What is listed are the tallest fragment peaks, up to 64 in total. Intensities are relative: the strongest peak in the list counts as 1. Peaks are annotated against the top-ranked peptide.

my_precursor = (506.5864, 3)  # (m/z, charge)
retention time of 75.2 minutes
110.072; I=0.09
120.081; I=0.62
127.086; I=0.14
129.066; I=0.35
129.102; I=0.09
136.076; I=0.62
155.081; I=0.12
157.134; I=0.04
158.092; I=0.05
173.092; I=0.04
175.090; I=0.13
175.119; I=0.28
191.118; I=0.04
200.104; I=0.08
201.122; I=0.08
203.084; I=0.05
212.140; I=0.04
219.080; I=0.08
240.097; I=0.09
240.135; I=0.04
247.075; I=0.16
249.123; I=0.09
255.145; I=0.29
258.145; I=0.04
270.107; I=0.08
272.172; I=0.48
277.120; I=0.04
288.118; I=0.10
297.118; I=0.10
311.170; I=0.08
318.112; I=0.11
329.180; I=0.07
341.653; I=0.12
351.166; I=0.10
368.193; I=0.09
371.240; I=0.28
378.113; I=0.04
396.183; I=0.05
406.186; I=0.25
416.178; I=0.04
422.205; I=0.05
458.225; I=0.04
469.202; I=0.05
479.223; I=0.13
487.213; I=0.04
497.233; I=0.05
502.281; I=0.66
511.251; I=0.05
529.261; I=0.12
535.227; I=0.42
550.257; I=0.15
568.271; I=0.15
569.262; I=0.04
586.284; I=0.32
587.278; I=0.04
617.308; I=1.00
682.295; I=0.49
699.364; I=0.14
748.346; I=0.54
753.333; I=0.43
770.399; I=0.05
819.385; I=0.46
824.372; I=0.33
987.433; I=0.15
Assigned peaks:
- y1, 175.119
- y2, 272.172
- y3, 371.240
- y4, 502.281
- y5, 617.308
- y6, 748.346
- y7, 819.385
- b6, 586.284
- b7, 699.364
- b8, 770.399
- y1-NH3, 158.092
- y2-NH3, 255.145
- y8-NH3++, 458.225
- b2-H2O, 240.097
- b3-H2O, 297.118
- b4-H2O, 396.183
- b5-H2O, 497.233
- b6-H2O, 568.271
- b6-NH3, 569.262
- int. TA-H2O, 155.081
- int. TA, 173.092
- int. AM-CO, 175.090
- int. VT, 201.122
- int. AM, 203.084
- int. MD-CO, 219.080
- int. GVT-H2O, 240.135
- int. MD, 247.075
- int. GVT, 258.145
- int. AMD, 318.112
- int. GVTA, 329.180
- int. MDM, 378.113
ID: EQGVTAIAMDMVPR, probability 0.99
PTMs: none
Elemental formula: C63H108N18O21S2
Theoretical neutral mass: 1516.7378 Da
Intensity explained: 52%
Cleavages seen: 8 of 13
Source protein: NAD(P) transhydrogenase subunit alpha (Pden_4048, A1B9C0)
Position in protein: 109-122
Organism: Paracoccus denitrificans
Precursor neutral mass: 1516.737 Da
Order not shown by the fragments: E1-A6

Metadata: Source species: Paracoccus denitrificans SD1. Sample details: material: cells. Cleaved with trypsin. Mass spectrometer Orbitrap Exploris 480, fragmentation HCD.